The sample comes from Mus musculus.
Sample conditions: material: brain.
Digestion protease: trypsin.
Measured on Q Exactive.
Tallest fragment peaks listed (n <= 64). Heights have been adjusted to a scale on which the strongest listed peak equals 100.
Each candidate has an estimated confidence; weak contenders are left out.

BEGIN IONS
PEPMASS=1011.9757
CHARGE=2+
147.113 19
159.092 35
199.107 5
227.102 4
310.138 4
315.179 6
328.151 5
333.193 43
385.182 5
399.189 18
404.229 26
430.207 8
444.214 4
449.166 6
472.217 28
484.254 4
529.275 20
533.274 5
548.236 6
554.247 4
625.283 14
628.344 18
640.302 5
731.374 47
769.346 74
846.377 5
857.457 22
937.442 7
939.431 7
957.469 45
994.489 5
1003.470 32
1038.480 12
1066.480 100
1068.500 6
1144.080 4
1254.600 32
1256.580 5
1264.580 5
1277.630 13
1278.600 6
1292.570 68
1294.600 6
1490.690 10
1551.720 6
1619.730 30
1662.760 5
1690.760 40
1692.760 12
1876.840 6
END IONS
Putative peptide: RGEEPAEPAEPEPTEAWK [99%]
Calculated monoisotopic mass: 2021.9330 Da; Mass error: +1.9 ppm; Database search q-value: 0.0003; Protein match: Protein 4.1 (Epb41, P48193); Measured neutral mass: 2021.937 Da
Peaks accounted for: 147.113 is y1, 159.092 is W immonium, 199.107 is internal PT, 227.102 is internal EP, 310.138 is internal EPT-H2O, 315.179 is a3, 328.151 is internal EPT, 333.193 is y2, 399.189 is internal PTEA, 404.229 is y3, 472.217 is b4, 533.274 is y4, 554.247 is internal PEPTE, 625.283 is internal PEPTEA, 640.302 is b6, 731.374 is y6, 769.346 is b7, 937.442 is b9, 957.469 is y8, 1003.470 is parent-NH3(2+), 1038.480 is a10, 1066.480 is b10, 1068.500 is y9-H2O, 1254.600 is y11, 1264.580 is a12, 1292.570 is b12, 1490.690 is b14, 1551.720 is y14, 1619.730 is b15, 1662.760 is y15-H2O, 1690.760 is b16, 1876.840 is b17